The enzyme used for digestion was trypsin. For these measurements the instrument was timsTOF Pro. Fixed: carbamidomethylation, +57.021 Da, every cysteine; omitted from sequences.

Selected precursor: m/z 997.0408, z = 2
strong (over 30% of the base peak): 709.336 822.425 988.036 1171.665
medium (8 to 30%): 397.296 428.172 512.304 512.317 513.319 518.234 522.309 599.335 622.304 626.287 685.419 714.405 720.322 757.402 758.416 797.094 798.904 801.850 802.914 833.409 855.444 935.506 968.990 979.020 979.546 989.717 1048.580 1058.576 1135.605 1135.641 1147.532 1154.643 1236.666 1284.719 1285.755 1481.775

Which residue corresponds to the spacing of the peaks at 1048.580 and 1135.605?
The match is serine (S): gap 87.025, residue mass 87.032.

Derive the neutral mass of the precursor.
Evaluating 2 × (m/z − 1.00728) gives 1992.067 Da.

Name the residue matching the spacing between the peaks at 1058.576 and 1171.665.
The distance between the peaks is 113.089, which fits the residue mass of leucine or isoleucine (L/I), 113.084.

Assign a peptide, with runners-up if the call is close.
IGLLDSGTTSLILSTSDATK [99%]

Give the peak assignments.
512.304 b5
599.335 b6
622.304 y6
709.336 y7
757.402 b8
798.904 y16 2+
822.425 y8
855.444 y17 2+
935.506 y9
988.036 p-H2O 2+
1048.580 y10
1058.576 b11
1135.605 y11
1171.665 b12
1236.666 y12
1284.719 b13
1481.775 y15

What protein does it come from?
Peptidase A1 domain-containing protein (CAS74_000194, A0A099P6D6, Pichia kudriavzevii), residues 296 to 315; it is shared, with other genes numbering 3.

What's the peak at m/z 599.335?
m/z 599.335 = b6; the first 6 residues (IGLLDS), charge 1+.

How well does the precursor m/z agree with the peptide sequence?
The calculated value is m/z 997.0386, and the resulting error is +2.2 ppm.

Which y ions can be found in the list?
y6, y7, y8, y9, y10, y11, y12, y15, y16 and y17.